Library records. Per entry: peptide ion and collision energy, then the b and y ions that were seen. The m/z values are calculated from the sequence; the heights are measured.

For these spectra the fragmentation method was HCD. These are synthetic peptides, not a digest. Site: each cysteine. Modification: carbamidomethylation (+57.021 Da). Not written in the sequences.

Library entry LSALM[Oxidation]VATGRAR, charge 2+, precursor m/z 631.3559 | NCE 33
175.119/50 <y1>
201.123/10 <b2>
246.156/10 <y2>
272.160/40 <b3>
531.298/20 <y10(2+)>
544.300/10 <b11(2+)>
560.326/20 <y5>
574.814/20 <y11(2+)>
631.363/999 <y6>
730.432/30 <y7>
860.455/20 <b9>

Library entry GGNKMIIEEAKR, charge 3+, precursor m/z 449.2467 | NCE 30
115.050/150 <b2>
175.119/210 <y1>
187.629/80 <y3(2+)>
252.150/50 <y4(2+)>
301.160/20 <b6(2+)>
303.214/90 <y2>
316.672/90 <y5(2+)>
357.188/220 <b4>
373.214/260 <y6(2+)>
374.251/250 <y3>
429.756/180 <y7(2+)>
488.229/220 <b5>
495.276/460 <y8(2+)>
503.294/490 <y4>
559.324/60 <y9(2+)>
586.311/20 <b11(2+)>
601.313/350 <b6>
616.345/330 <y10(2+)>
632.336/999 <y5>
644.856/60 <y11(2+)>
714.397/70 <b7>
745.420/519 <y6>
843.439/20 <b8>
858.504/120 <y7>
989.545/70 <y8>

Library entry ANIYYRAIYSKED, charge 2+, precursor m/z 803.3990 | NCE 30
186.087/939 <b2>
263.087/110 <y2>
299.171/460 <b3>
391.182/410 <y3>
478.214/400 <y4>
641.278/200 <y5>
654.317/130 <y10(2+)>
710.859/180 <y11(2+)>
736.880/999 <b12(2+)>
754.362/80 <y6>
767.880/100 <y12(2+)>
781.399/170 <b6>
852.436/200 <b7>
965.520/839 <b8>
981.500/120 <y8>
1128.584/799 <b9>
1144.563/290 <y9>
1215.616/579 <b10>
1307.627/330 <y10>
1343.711/280 <b11>

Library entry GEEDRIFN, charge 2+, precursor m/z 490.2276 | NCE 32
133.061/709 <y1>
187.071/440 <b2>
280.129/210 <y2>
549.314/140 <y4>
587.242/529 <b5>
664.341/410 <y5>
700.326/340 <b6>
793.384/999 <y6>
847.394/360 <b7>

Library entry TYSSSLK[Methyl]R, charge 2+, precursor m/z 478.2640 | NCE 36
175.119/200 <y1>
265.118/120 <b2>
302.692/30 <y5(2+)>
346.208/100 <y6(2+)>
427.740/190 <y7(2+)>
430.314/20 <y3>
517.346/110 <y4>
604.378/200 <y5>
691.410/999 <y6>
854.473/80 <y7>